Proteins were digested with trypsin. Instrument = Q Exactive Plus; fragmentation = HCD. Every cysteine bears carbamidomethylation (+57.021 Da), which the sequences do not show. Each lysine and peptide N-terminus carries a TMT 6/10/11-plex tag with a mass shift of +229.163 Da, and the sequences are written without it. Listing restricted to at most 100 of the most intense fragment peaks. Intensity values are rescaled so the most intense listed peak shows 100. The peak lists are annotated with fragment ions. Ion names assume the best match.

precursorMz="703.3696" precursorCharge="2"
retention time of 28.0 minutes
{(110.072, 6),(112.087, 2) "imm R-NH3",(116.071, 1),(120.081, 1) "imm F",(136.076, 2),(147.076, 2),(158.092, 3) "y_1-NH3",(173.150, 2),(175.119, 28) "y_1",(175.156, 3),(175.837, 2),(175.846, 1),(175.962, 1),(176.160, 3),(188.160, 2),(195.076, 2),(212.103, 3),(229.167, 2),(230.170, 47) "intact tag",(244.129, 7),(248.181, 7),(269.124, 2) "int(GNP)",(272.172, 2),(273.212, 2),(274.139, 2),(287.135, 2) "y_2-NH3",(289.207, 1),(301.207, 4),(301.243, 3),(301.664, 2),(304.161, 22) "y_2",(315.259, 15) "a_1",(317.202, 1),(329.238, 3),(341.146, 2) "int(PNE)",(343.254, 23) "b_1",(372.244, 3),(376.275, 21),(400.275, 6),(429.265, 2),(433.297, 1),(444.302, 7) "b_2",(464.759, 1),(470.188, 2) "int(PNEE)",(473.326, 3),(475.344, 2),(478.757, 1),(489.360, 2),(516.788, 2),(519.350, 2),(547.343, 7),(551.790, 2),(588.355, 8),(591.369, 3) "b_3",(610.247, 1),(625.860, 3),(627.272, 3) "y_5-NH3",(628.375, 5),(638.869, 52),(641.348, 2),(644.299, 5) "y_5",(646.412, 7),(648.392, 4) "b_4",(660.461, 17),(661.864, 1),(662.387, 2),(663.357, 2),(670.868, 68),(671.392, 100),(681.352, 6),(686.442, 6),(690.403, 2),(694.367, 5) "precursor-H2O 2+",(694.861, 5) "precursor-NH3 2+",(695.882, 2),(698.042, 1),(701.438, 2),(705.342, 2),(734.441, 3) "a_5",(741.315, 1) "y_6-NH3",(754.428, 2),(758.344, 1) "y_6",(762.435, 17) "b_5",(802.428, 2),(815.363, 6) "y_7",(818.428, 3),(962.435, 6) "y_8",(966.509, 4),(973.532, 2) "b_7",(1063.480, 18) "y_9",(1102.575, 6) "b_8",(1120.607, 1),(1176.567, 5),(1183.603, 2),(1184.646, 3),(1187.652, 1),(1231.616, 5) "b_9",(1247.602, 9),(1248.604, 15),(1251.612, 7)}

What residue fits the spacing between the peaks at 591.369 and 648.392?
Here the gap is 57.023, a match for glycine (G) with its residue mass of 57.021.

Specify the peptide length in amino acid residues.
The peptide has 10 residues.

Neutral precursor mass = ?
Using (m/z − 1.00728) × 2, the mass is 1404.725 Da.

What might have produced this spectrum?
ITFGNPNEER (very strong, 99%)